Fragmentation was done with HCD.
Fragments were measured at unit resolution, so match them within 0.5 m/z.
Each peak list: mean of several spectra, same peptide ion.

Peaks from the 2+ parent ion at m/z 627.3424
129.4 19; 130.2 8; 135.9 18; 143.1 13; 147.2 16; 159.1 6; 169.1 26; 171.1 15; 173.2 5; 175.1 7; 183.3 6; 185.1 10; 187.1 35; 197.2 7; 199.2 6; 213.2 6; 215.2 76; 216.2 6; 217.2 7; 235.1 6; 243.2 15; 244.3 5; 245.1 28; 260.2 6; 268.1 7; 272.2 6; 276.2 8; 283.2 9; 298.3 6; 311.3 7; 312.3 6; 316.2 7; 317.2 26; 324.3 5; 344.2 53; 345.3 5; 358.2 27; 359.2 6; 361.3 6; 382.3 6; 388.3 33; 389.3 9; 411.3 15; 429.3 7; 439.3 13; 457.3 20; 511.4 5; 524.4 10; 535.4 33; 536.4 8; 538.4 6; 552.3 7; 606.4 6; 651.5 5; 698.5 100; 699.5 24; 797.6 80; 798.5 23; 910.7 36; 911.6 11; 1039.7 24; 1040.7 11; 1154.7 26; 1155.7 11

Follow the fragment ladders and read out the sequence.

The neutral mass of the precursor (m/z 627.3424, 2+) is 1252.670 Da.

Beginning at water plus a proton (19.018), read the y ions from the C-terminus:
y1 147.2: +128.2 = K/Q
y2 260.2: +113.0 = L/I
y3 317.2: +57.0 = G
y4 388.3: +71.1 = A
y5 535.4: +147.1 = F
y6 698.5: +163.1 = Y
y7 797.6: +99.1 = V
y8 910.7: +113.1 = L/I
y9 1039.7: +129.0 = E
y10 1154.7: +115.0 = D
From the last y ion to the whole peptide (MH+): 99.0 = V

b series, N-terminal end first, starting from the mass of a proton (1.007):
b2 215.2: +214.2 = a gap consistent with D + V, or L/I + T
b3 344.2: +129.0 = E
b4 457.3: +113.1 = L/I

The peptide comes out as VDELVYFAGLK, calculated mass 1252.670 Da. Caveat: nothing in these steps tells L from I or K from Q.

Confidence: 99%
Fragment matches: 147.2 is y1; 187.1 is a2; 197.2 is b2-18; 215.2 is b2; 243.2 is y2-17; 260.2 is y2; 268.1 is y5^2; 316.2 is a3; 317.2 is y3; 344.2 is b3; 388.3 is y4; 389.3 is y4 M+1; 429.3 is a4; 439.3 is b4-18; 457.3 is b4; 535.4 is y5; 536.4 is y5 M+1; 538.4 is b5-18; 698.5 is y6; 699.5 is y6 M+1; 797.6 is y7; 798.5 is y7 M+1; 910.7 is y8; 911.6 is y8 M+1; 1039.7 is y9; 1040.7 is y9 M+1; 1154.7 is y10; 1155.7 is y10 M+1